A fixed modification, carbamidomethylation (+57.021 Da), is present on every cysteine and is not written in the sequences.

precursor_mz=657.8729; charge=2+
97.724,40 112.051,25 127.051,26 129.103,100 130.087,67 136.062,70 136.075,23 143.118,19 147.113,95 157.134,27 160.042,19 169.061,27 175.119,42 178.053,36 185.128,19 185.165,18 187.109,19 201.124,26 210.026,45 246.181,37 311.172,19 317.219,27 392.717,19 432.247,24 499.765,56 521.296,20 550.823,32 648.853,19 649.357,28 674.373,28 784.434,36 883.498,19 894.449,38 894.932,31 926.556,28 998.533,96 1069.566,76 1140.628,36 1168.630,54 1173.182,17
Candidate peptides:
  VDRLNSVVDAVK [0.99]
Monoisotopic mass: 1313.7303 Da; Matched intensity: 53%; Bonds covered: 6 of 11; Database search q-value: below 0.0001; Protein match: UPF0478 protein SAV1739 (SAV1739, Q99TC5); Residues: 73-84; Organism: Staphylococcus aureus; Measured neutral mass: 1313.731 Da
Explained peaks:
y1-H2O: 129.103
b9: 998.533
y1: 147.113
b10: 1069.566
y1-NH3: 130.087
b9^2: 499.765
b11: 1168.630
y2: 246.181
b7: 784.434
y10^2: 550.823
precursor-NH3^2: 649.357
y3: 317.219
y4: 432.247
a2: 187.109
b7^2: 392.717
b8: 883.498

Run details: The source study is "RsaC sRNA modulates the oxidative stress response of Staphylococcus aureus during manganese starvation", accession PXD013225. The sample was prepared from Staphylococcus aureus. The study examines how the atypical small RNA RsaC of Staphylococcus aureus controls the oxidative stress response, manganese import and nutritional immunity. Label-free proteomics compared cytoplasmic proteins of tested strains grown for 6 h in BHI or in manganese-depleted (chelex-treated) BHI with or without added MnCl2. Sample details: material: cytoplasmic proteins; method: label-free nanoLC-MS/MS. For digestion, trypsin was used.